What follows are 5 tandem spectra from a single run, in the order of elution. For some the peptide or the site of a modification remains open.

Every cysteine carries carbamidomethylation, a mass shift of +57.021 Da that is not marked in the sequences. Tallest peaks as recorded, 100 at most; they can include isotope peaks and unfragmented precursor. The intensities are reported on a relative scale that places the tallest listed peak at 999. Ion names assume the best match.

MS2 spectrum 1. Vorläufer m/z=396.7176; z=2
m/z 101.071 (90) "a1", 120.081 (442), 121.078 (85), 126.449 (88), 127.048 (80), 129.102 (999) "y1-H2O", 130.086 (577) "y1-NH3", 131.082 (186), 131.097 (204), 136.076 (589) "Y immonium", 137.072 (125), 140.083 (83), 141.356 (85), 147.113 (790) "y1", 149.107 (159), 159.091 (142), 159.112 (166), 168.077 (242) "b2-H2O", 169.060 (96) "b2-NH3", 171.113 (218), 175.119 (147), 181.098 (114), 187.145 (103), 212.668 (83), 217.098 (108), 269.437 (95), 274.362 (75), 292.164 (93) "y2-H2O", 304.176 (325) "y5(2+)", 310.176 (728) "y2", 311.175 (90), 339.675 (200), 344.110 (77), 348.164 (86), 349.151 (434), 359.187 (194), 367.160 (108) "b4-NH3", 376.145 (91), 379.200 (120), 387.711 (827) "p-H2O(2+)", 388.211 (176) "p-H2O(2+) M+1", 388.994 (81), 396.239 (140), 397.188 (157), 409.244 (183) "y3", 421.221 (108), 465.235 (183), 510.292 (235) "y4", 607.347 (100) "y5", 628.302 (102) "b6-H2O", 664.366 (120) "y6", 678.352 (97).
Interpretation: QGPTVYK
Confidence: near certain, 98%
Backbone bonds with an ion: 6 of 6; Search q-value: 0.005

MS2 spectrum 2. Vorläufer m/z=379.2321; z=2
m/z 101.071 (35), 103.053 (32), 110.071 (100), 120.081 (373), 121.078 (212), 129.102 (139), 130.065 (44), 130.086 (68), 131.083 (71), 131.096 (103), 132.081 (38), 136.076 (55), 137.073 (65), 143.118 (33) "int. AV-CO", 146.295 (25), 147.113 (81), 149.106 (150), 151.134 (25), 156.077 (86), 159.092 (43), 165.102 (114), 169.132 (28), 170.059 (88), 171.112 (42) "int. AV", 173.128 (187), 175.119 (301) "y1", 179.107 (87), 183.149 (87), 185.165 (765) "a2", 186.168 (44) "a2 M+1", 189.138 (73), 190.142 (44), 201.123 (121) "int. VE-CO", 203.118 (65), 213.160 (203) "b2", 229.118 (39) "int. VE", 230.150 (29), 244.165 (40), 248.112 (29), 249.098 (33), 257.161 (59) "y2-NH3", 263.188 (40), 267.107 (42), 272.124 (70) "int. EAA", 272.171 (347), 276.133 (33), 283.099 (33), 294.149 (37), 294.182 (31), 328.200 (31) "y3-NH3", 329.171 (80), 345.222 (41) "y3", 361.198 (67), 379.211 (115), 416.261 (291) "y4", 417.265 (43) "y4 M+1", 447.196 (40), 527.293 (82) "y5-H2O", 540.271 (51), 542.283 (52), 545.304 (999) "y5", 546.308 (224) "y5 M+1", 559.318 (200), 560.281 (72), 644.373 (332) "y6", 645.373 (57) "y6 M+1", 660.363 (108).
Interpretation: IVEAAVR
Confidence: very likely, 85%
Backbone bonds with an ion: 5 of 6; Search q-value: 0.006

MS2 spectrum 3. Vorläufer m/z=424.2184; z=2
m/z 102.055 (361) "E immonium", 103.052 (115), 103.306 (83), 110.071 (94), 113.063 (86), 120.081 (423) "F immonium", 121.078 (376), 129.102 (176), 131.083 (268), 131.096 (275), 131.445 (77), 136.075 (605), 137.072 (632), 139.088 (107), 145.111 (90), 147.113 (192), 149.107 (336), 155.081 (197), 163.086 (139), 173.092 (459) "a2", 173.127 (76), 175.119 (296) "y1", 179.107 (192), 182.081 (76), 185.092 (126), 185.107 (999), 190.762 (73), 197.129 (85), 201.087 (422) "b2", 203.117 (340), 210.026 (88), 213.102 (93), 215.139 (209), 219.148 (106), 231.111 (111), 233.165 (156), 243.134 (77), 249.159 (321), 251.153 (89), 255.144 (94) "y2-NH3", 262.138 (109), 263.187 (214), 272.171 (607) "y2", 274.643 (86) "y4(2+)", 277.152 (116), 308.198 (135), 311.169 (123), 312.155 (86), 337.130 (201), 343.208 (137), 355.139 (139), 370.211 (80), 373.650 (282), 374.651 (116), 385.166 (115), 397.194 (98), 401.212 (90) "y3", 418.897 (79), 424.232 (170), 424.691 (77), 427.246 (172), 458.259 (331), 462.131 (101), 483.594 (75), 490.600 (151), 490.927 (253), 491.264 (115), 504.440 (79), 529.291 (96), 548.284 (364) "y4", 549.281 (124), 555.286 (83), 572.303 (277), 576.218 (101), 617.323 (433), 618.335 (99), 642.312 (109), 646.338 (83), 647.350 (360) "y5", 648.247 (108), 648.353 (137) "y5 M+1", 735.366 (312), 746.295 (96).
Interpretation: AEVFEPR
Confidence: very likely, 85%
Backbone bonds with an ion: 5 of 6; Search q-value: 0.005

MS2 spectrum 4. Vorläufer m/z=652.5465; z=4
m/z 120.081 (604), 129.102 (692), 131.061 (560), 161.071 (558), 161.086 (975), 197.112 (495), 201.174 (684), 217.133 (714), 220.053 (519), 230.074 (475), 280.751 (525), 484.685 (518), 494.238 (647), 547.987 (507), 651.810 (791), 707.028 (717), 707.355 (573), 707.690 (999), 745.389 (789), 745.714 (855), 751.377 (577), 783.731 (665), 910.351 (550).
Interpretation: unassigned

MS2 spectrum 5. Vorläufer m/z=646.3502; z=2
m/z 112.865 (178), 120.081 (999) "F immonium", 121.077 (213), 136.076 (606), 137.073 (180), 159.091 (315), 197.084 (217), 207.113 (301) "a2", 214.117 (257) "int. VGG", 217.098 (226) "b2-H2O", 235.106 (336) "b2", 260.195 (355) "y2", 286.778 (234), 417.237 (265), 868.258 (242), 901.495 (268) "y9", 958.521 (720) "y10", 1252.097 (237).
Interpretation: FSVGGLGDVAEIK
Confidence: very likely, 90%
Backbone bonds with an ion: 4 of 12; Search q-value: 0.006

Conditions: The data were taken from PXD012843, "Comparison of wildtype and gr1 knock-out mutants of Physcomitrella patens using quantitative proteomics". Sample from Physcomitrium patens. The study asks how loss of the plastid/mitochondrial glutathione reductase GR1 affects the moss proteome and redox balance. Wild-type background (redox sensor line) and gr1 knockout protonema were metabolically labelled with 15N and mixed, under low light or after 1 h of high light, with one label swap per light condition. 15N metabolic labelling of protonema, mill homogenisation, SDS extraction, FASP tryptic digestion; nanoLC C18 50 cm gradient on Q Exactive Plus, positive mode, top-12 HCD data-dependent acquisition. Experimental condition: material: protonema; treatment: high light; time: 1 h; mixed genotypes: wild type background (plastid roGFP2 sensor line) and gr1 knockout. The protease here was trypsin. Method used for fragmentation: HCD.